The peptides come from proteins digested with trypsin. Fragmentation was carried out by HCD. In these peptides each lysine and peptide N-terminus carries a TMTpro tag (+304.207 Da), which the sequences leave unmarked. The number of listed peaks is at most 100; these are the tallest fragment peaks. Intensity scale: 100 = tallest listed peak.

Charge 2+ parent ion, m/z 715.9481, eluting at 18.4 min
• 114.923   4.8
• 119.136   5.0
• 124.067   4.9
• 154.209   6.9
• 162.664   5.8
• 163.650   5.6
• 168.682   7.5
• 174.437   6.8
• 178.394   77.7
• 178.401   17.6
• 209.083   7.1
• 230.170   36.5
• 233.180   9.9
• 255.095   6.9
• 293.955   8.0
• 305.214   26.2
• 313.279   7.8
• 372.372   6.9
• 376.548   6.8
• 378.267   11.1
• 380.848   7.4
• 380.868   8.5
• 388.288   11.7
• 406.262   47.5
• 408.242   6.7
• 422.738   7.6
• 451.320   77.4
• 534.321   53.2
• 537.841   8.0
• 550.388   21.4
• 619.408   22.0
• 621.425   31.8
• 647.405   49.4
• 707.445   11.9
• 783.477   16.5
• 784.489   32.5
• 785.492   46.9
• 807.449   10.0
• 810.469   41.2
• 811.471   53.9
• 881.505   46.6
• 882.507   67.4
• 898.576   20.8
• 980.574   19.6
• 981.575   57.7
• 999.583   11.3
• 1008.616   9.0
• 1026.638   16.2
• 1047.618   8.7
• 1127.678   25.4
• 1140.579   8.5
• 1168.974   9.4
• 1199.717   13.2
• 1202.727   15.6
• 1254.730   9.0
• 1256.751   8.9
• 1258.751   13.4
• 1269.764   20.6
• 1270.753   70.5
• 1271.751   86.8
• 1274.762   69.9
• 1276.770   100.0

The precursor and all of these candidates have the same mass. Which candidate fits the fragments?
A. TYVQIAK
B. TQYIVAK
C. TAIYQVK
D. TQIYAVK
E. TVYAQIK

D

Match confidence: confident
Assigned peaks: 451.320 [y1+] | 534.321 [b2+] | 647.405 [b3+] | 406.262 [b1+] | 881.505 [b5+] | 810.469 [b4+] | 784.489 [y4+] | 621.425 [y3+] | 305.214 [intact tag] | 619.408 [a3+] | 550.388 [y2+] | 980.574 [b6+] | 378.267 [a1+]